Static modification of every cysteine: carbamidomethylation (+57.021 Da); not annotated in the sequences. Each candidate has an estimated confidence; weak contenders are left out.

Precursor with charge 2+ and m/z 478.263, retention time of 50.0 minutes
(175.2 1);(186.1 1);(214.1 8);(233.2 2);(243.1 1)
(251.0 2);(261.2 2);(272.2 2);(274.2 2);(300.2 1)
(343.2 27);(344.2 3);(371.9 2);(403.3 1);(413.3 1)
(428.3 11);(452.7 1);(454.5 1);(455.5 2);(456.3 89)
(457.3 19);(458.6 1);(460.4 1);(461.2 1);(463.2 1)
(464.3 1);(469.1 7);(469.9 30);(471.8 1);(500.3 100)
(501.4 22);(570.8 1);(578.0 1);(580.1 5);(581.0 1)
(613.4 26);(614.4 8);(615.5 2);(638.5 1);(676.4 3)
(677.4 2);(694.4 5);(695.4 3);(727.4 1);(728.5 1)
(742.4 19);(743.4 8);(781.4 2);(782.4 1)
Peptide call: (carb)-GIEIPEVR
Conf.: 0.90
Modified residues: carbamylation on the N-terminus
Theoretical neutral mass: 954.5134 Da
Matched intensity: 78%
Bond coverage: 4 of 7
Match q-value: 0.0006
Taxon: Mus musculus
Stretches of unproven order: G1-I2, P5-V7
Explained peaks: {"500.3": "y4", "456.3": "b4", "343.2": "b3", "613.4": "y5", "501.4": "y4 isotope", "742.4": "y6", "457.3": "b4 isotope", "428.3": "y7++ or a4", "614.4": "y5 isotope", "214.1": "b2", "743.4": "y6 isotope", "781.4": "b7", "782.4": "b7 isotope"}

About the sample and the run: Organism of origin: Mus musculus. Proteolysis: trypsin. Peptides were fragmented with CID and the spectra were recorded on Orbitrap Fusion ETD. The fragment scans are low resolution (about ±0.5 m/z).